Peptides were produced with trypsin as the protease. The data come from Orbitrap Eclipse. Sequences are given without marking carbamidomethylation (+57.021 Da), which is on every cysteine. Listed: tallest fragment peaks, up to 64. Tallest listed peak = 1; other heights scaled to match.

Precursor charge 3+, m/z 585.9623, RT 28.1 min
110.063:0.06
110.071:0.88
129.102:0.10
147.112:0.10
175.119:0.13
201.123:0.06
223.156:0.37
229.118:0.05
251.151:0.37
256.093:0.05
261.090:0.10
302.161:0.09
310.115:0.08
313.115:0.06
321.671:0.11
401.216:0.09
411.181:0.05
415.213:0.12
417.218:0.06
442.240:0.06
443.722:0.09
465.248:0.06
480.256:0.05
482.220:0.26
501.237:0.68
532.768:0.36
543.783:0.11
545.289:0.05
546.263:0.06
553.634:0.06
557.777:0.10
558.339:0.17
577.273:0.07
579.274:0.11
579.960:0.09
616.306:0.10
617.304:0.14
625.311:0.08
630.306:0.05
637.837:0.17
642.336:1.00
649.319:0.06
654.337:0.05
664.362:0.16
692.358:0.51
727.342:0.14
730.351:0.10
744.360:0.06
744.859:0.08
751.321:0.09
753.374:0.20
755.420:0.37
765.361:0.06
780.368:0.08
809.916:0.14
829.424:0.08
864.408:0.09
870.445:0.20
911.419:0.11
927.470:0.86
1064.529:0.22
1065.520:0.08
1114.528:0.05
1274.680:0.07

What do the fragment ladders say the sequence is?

The 3+ precursor at m/z 585.9623 corresponds to a neutral mass of 1754.865 Da.

y ladder from the C-terminus, baseline water + proton = 19.018:
y1 175.119: +156.101 = R
y3 417.218: +242.099 = a gap that may be N + Q (this step gives no order)
y4 545.289: +128.071 = Q
y5 642.336: +97.047 = P
y6 755.420: +113.084 = L/I
y7 870.445: +115.025 = D
y8 927.470: +57.025 = G
y9 1064.529: +137.059 = H
y11 1274.680: +210.151 = a gap that may be L/I + P (this step gives no order)
Intact peptide (MH+) less the final y ion: 481.19 = an unread stretch

Start at 1.007 (a proton) and follow the b series from the N-terminus:
b2 251.151: +250.144 = a gap that may be H + L/I (this step gives no order)
b3 411.181: +160.030 = C(+57.02)
b4 482.220: +71.039 = A
b5 579.274: +97.054 = P
b6 692.358: +113.084 = L/I
b7 829.424: +137.066 = H

Result: {250.144}CAPLHGDLPQ{242.099}R, incomplete where a mass is shown. Mass does not tell L from I, so L stands for either.

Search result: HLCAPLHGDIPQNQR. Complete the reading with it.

250.144 = HL (calculated 250.143)
242.099 = NQ (calculated 242.102)
Peptide mass: 1754.863 Da (calculated).

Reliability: 0.99
Assignments:
| m/z | ion |
|---|---|
| 175.12 | y1 |
| 417.22 | y3 |
| 545.29 | y4 |
| 642.34 | y5 |
| 321.67 | y5²⁺ |
| 755.42 | y6 |
| 870.45 | y7 |
| 927.47 | y8 |
| 1064.53 | y9 |
| 532.77 | y9²⁺ |
| 1274.68 | y11 |
| 637.84 | y11²⁺ |
| 753.37 | y13²⁺ |
| 809.92 | y14²⁺ |
| 251.15 | b2 |
| 411.18 | b3 |
| 482.22 | b4 |
| 579.27 | b5 |
| 692.36 | b6 |
| 829.42 | b7 |
| 415.21 | b7²⁺ |
| 443.72 | b8²⁺ |
| 501.24 | b9²⁺ |
| 557.78 | b10²⁺ |
| 625.31 | y5-NH3 |
| 744.36 | y13-H2O²⁺ |
| 744.86 | y13-NH3²⁺ |
| 223.16 | a2 |
| 664.36 | a6 |
| 579.96 | p-H2O³⁺ |
| 201.12 | internal DI-CO |
| 229.12 | internal DI |
| 310.12 | internal HGD |
| 110.07 | immonium H |